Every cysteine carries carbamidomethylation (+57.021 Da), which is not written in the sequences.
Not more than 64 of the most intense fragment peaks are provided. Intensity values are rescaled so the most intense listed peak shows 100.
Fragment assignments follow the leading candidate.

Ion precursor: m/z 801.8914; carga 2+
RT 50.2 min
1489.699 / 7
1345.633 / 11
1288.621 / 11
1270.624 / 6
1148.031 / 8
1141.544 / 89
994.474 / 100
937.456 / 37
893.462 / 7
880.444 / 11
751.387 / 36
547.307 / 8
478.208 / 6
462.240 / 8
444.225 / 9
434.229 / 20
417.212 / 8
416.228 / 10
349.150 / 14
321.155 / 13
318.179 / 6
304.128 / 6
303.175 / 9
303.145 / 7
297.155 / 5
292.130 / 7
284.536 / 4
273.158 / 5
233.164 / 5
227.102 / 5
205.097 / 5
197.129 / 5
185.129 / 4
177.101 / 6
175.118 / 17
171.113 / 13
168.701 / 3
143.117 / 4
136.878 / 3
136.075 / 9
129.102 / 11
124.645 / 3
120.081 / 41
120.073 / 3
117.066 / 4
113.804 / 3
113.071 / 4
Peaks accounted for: 175.118 y1 +R; 303.175 y2 +Q; 547.307 y4 +IM; 751.387 y6 +GF; 880.444 y7 +E; 937.456 y8 +G; 994.474 y9 +G; 1141.544 y10 +F; 1288.621 y11 +F; 1345.633 y12 +G; 1489.699 y14 +GS; 171.113 b2 +LG; 462.240 b5 +SGF; 1270.624 y11-H2O; 297.155 b4-H2O; 444.225 b5-H2O; 143.117 a2; 177.101 internal GF-CO; 205.097 internal GF; 292.130 internal SGF; 318.179 internal GFI; 349.150 internal GSGF; 120.081 immonium F
Sequence: LGSGFFGGEGFIMQR (99%)
Elemental formula: C73H107N19O20S
Calculated mass: 1601.7660 Da
Precursor mass error: +1.4 ppm
Cleavages seen: 12 of 14
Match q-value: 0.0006

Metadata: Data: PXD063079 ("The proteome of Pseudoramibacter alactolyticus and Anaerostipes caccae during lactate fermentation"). Species listed for the study: Anaerostipes caccae and Pseudoramibacter alactolyticus. Proteolysis was carried out with trypsin. The peptide ions were fragmented by HCD; the mass spectrometer was Q Exactive.